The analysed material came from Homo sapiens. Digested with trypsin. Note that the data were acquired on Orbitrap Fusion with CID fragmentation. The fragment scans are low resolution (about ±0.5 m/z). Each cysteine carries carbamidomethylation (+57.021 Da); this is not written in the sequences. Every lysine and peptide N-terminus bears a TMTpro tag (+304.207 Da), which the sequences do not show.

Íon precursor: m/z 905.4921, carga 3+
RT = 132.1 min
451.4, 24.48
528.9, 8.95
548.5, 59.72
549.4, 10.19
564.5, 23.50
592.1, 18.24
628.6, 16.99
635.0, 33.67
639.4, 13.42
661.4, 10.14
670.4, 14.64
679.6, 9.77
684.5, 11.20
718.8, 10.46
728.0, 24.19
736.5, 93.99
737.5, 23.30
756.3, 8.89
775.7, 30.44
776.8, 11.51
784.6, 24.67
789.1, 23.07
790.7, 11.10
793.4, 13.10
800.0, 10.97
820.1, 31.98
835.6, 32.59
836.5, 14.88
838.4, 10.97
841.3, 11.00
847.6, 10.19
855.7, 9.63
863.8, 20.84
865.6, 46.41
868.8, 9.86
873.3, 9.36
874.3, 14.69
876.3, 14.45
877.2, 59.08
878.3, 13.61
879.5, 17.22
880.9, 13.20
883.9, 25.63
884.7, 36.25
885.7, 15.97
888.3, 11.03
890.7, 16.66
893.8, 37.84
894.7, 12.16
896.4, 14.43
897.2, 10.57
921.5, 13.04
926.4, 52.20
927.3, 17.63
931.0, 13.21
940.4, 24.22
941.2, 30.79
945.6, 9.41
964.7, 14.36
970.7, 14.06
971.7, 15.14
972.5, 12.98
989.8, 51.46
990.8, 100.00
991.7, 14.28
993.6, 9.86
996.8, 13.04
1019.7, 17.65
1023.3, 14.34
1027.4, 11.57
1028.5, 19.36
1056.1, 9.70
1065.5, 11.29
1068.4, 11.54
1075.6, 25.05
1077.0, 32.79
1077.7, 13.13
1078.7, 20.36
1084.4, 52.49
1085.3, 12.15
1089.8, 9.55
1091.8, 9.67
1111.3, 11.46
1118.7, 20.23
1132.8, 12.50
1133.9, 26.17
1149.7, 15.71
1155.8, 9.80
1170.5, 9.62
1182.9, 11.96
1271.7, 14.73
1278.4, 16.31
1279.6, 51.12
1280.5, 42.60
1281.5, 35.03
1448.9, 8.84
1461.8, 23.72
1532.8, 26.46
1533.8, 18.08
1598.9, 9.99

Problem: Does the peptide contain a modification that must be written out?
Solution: Modifications to report: none.

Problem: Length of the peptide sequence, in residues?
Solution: Length: 19 residues.

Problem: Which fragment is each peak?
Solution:
451.4 → y_1 +K
639.4 → y_3 +ST
736.5 → y_4 +P
835.6 → y_5 +V
1182.9 → y_8 +PHI
592.1 → y_8 2+
1532.8 → b_11
989.8 → b_15 2+
1132.8 → b_18 2+ +PST
865.6 → a_6
737.5 → y_4 iso1
836.5 → y_5 iso1
1533.8 → b_11 iso1

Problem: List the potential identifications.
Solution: ASPAFDYAEFEPHIVPSTK
Est. probability: 0.98

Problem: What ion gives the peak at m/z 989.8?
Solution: Assignment for m/z 989.8: b_15 2+, i.e. the first 15 residues (ASPAFDYAEFEPHIV), charge 2+.

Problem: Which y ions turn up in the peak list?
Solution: y1, y3, y4, y5 and y8.